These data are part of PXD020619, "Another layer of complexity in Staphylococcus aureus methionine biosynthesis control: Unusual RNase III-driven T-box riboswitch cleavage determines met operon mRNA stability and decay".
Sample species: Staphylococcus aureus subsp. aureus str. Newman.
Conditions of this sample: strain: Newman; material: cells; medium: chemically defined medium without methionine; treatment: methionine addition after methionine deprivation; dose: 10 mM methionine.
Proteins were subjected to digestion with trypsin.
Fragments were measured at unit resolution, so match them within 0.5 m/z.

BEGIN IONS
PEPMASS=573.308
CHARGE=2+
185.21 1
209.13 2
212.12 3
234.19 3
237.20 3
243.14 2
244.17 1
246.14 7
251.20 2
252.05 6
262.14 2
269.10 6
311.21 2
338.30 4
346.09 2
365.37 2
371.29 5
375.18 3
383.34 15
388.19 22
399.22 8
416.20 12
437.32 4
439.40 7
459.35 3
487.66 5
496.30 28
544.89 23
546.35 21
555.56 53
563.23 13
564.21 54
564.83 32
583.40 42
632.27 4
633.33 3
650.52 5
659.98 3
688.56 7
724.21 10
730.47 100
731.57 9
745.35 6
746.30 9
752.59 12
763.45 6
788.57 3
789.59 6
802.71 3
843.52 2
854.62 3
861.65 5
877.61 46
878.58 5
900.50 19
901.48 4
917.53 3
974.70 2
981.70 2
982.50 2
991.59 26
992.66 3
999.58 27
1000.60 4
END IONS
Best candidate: GPNFFSLHVK
Certainty: very strong, 99%
Alternative assignments: n/a
Chemical formula: C55H80N14O13
Theoretical neutral mass: 1144.6029 Da
Explained intensity: 73%
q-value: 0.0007
Protein match: Ferritin/DPS domain-containing protein (NWMN_2043, A0A0H3KI14)
Protein positions: 34-43
Residues the ladder does not order: S6-L7
Identified fragments:
730.47	y6
564.21	precursor-H2O++
877.61	y7
583.40	y5
496.30	y4 or y8++
999.58	b9
991.59	y8
544.89	y9++
388.19	a4
546.35	b5-NH3
900.50	b8
383.34	y3
563.23	b5
416.20	b4
731.57	y6 isotope
746.30	b7-NH3
399.22	b4-NH3
439.40	y7++
246.14	y2
269.10	b3
763.45	b7
745.35	b7-H2O
252.05	b3-NH3
878.58	y7 isotope
632.27	b6-H2O
901.48	b8 isotope
1000.60	b9 isotope
992.66	y8 isotope
982.50	b9-NH3
251.20	b3-H2O
365.37	y3-H2O